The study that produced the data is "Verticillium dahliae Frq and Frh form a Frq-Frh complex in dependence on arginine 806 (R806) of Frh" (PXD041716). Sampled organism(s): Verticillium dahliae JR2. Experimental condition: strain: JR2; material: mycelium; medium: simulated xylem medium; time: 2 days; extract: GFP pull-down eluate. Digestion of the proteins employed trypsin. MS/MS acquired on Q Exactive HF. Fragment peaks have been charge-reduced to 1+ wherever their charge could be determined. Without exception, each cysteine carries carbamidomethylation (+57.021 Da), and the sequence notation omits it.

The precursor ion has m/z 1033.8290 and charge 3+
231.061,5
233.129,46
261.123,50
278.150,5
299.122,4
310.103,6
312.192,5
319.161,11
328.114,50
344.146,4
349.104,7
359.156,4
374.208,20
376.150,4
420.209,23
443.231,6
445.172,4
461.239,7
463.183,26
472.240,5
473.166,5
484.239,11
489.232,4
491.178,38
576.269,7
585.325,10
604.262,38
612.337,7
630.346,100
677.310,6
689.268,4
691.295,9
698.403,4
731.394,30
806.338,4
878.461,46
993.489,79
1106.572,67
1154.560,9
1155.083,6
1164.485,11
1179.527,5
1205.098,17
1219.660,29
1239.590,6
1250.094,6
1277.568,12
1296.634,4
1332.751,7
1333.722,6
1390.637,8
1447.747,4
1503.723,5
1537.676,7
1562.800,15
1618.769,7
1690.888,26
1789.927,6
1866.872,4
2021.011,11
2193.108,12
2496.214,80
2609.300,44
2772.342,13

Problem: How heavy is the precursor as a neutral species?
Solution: The expression (m/z − 1.00728) × 3 evaluates to 3098.465 Da.

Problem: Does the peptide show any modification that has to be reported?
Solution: No reportable modification.

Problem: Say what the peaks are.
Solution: 319.161 [y3], 420.209 [y4], 630.346 [y6], 731.394 [y7], 878.461 [y8], 993.489 [y9], 1106.572 [y10], 1219.660 [y11], 1332.751 [y12], 1562.800 [y14], 1690.888 [y15], 2021.011 [y18], 2193.108 [y20], 1205.098 [y22^2+], 2496.214 [y23], 2609.300 [y24], 2772.342 [y25], 231.061 [b2], 328.114 [b3], 491.178 [b4], 604.262 [b5], 691.295 [b6], 1537.676 [b14], 612.337 [y6-H2O], 1296.634 [y24-NH3^2+], 310.103 [b3-H2O], 473.166 [b4-H2O], 463.183 [a4], 576.269 [a5], 233.129 [int(PY-CO)], 261.123 [int(PY)], 312.192 [int(TPL)], 344.146 [int(DDL)], 359.156 [int(KDD)], 374.208 [int(PYL)], 376.150 [int(DPY)], 461.239 [int(PYLS)], 472.240 [int(KDDL)], 484.239 [int(PLTGD)], 489.232 [int(DPYL)], 677.310 [int(PYLSTD)]

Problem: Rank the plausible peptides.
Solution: DDPYLSTDTACAVKDDLLLDFTPLTGDK
Est. probability: 99%

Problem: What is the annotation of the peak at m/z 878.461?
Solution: m/z 878.461 is due to y8, that is, the last 8 residues (FTPLTGDK), charge 1+.

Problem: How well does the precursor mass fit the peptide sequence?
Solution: Compared with the calculated m/z (1033.8287), the error amounts to +0.3 ppm.

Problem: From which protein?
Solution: Catechol 1,2-dioxygenase (BJF96_g2922, A0A2J8C9T7), residues 264 to 291.

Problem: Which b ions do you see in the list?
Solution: b2, b3, b4, b5, b6 and b14.